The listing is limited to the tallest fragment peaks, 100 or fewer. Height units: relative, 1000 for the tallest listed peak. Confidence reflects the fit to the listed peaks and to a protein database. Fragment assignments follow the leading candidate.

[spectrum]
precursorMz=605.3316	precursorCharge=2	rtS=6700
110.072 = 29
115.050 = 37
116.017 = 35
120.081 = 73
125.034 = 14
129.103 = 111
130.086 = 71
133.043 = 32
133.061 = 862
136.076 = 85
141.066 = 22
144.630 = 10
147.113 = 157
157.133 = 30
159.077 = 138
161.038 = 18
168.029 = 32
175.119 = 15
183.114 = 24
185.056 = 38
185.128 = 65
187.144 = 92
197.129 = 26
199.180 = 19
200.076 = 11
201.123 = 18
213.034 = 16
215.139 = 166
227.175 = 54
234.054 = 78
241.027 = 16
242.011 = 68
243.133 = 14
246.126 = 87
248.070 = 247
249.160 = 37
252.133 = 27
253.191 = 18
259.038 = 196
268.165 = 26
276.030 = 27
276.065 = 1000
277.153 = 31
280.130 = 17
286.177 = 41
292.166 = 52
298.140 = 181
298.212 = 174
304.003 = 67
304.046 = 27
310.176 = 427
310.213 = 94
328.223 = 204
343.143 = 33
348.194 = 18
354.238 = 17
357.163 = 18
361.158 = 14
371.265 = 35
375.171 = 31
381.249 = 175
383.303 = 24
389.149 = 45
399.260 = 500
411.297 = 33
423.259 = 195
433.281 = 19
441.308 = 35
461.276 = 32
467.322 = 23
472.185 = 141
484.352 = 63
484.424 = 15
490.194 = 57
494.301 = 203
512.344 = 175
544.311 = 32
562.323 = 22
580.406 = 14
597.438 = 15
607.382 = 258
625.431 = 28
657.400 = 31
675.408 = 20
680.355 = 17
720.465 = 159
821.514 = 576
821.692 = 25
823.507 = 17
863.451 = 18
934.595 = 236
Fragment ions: 129.103 -> y1-H2O | 130.086 -> y1-NH3 | 133.043 -> Imm-C(cam) | 136.076 -> Imm-Y | 147.113 -> y1 | 157.133 -> internal-LA-CO | 185.128 -> internal-LA | 187.144 -> internal-IT-CO | 197.129 -> internal-IT-H2O | 199.180 -> internal-IL-CO | 215.139 -> internal-IT | 227.175 -> internal-IL | 248.070 -> a2 | 249.160 -> internal-IY-CO | 276.065 -> b2 | 277.153 -> internal-IY | 292.166 -> y2-H2O | 298.212 -> internal-ILA | 310.176 -> y2 | 310.213 -> internal-ITI-H2O | 328.223 -> internal-ITI | 348.194 -> internal-AIY | 361.158 -> a3 | 375.171 -> internal-C(cam)IT | 389.149 -> b3 | 399.260 -> internal-TILA | 411.297 -> internal-ILAI | 423.259 -> y3 | 441.308 -> internal-ITIL | 461.276 -> internal-LAIY | 472.185 -> b4-H2O | 490.194 -> b4 | 494.301 -> y4 | 607.382 -> y5 | 720.465 -> y6 | 821.514 -> y7 | 934.595 -> y8
Likeliest peptide: DC(cam)ITILAIYK (very high)
Mods: carbamidomethylation on C2 | Formula: C55H92N12O16S | Theoretical neutral mass: 1208.6475 Da | Mass error: +1.0 ppm | Explained intensity: 65% | Bonds covered: 8 of 9 | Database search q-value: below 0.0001 | From protein: Plasmid stabilization system (HCBAA847_1029, A0AAI8MIT3) | Species: Helicobacter cinaedi

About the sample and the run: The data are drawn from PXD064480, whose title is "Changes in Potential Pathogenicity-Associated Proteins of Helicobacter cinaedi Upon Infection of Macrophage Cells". Sample origin: Helicobacter cinaedi CCUG 18818 = ATCC BAA-847. Digestion: trypsin. Data were collected on Q Exactive HF.